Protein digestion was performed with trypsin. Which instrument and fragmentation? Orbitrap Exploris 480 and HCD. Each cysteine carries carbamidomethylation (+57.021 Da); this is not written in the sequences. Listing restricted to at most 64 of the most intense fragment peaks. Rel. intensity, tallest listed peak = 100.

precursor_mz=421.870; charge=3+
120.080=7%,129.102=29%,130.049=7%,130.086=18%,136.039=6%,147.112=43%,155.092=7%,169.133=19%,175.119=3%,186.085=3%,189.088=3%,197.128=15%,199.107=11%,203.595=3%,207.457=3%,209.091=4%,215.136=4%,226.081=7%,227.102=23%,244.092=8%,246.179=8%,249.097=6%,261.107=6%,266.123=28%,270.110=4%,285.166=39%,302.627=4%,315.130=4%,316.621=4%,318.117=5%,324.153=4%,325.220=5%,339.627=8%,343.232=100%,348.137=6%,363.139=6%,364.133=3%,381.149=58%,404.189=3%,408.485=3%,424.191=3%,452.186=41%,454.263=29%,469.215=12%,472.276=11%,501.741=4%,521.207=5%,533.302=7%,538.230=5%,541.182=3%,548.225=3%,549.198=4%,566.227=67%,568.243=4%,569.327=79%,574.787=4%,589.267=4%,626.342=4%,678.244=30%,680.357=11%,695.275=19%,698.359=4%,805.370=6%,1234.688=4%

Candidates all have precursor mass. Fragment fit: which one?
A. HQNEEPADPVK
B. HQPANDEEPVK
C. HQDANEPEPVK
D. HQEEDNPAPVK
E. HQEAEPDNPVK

It is C, HQDANEPEPVK.

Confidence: 0.99
Assignments:
- y1-18, 129.102
- y1-17, 130.086
- y1, 147.112
- internal PV-28, 169.133
- internal AN, 186.085
- internal PV, 197.128
- internal EP-28, 199.107
- internal EP-18, 209.091
- internal EP, 227.102
- internal QD, 244.092
- y2, 246.179
- b2-17, 249.097
- b2, 266.123
- y5^2, 285.166
- internal QDA, 315.130
- internal PEP, 324.153
- y3-18, 325.220
- b6-17^2, 339.627
- y3, 343.232
- b6^2, 348.137
- b3-18, 363.139
- b3, 381.149
- a4, 424.191
- b4, 452.186
- y4-18, 454.263
- y4, 472.276
- a5, 538.230
- b5-17, 549.198
- b5, 566.227
- y5, 569.327
- b6-17, 678.244
- y6-18, 680.357
- b6, 695.275